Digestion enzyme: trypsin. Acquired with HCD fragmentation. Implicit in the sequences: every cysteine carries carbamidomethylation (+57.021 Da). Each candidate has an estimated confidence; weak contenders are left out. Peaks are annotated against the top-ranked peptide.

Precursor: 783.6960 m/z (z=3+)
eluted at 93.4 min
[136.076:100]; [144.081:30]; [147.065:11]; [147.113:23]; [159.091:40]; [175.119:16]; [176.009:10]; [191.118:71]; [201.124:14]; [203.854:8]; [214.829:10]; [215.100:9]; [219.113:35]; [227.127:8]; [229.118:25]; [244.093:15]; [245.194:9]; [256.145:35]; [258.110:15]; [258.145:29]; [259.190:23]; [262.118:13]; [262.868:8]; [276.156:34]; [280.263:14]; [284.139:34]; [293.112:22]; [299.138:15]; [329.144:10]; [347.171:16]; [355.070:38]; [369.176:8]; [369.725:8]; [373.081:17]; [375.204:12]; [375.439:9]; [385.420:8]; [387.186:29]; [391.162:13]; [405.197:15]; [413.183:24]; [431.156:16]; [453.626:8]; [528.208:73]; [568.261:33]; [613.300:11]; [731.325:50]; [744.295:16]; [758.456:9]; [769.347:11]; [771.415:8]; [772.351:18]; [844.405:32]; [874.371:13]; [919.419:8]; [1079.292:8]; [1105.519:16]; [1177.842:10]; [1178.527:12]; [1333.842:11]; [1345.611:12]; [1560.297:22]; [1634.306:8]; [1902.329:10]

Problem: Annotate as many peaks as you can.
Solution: 136.08 [Y immonium], 147.11 [y1], 159.09 [W immonium], 191.12 [a2], 201.12 [int(DI-CO)], 219.11 [b2], 229.12 [int(DI)], 244.09 [int(EN)], 256.15 [int(PW-CO)], 258.11 [int(QE)], 258.15 [y2-H2O], 262.12 [int(NF)], 276.16 [y2], 284.14 [int(PW)], 293.11 [int(YE)], 347.17 [b3], 375.20 [int(NFL)], 387.19 [y3-H2O], 391.16 [int(ENF)], 405.20 [y3], 413.18 [int(PWE)], 431.16 [int(WED)], 528.21 [int(PWED)], 568.26 [y4], 731.33 [y5], 769.35 [int(PWEDIQ)], 844.41 [y6], 874.37 [b7], 1105.52 [y8]

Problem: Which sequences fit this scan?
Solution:
- AFQPWEDIQENFLYYEEK: 99%